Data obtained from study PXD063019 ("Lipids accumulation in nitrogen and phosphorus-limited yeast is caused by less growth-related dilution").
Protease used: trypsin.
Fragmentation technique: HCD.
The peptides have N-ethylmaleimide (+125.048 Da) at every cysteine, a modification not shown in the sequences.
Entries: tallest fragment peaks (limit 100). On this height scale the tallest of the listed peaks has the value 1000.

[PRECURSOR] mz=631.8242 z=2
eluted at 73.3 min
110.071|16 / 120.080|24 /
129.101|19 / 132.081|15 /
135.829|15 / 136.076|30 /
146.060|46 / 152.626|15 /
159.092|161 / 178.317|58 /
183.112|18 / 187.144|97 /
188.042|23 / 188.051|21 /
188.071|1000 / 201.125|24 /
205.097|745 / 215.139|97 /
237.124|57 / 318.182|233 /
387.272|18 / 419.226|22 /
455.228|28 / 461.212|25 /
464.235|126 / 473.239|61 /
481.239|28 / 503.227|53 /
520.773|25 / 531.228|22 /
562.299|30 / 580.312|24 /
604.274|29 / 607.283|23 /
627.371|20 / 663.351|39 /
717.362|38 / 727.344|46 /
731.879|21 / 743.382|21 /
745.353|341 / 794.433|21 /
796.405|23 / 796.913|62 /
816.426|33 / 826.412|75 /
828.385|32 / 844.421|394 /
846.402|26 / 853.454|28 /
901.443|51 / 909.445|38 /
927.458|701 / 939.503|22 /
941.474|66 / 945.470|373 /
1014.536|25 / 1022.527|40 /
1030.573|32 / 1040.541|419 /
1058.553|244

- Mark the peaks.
  205.097 = y(1) +W, 318.182 = y(2) +L, 419.226 = y(3) +T, 503.227 = b(4), 745.353 = b(6) +EI, 844.421 = b(7) +V, 945.470 = b(8) +T, 473.239 = b(8)++, 1058.553 = b(9) +L, 727.344 = b(6)-H2O, 826.412 = b(7)-H2O, 927.458 = b(8)-H2O, 464.235 = b(8)-H2O++, 1040.541 = b(9)-H2O, 520.773 = b(9)-H2O++, 237.124 = a(2), 717.362 = a(6), 816.426 = a(7), 183.112 = VT-H2O internal, 187.144 = TL-CO internal, 201.125 = VT internal, 215.139 = TL internal, 481.239 = THEI internal, 110.071 = imm(H), 136.076 = imm(Y), 159.092 = imm(W)

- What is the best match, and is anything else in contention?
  {"TYTHEIVTLW": "confident"}

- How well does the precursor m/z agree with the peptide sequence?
  The error is -0.3 ppm relative to the theoretical m/z of 631.8244.

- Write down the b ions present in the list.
  b4, b6, b7, b8 and b9.

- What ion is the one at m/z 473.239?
  The identity of the m/z 473.239 peak is b(8)++: the first 8 residues (TYTHEIVT), charge 2+.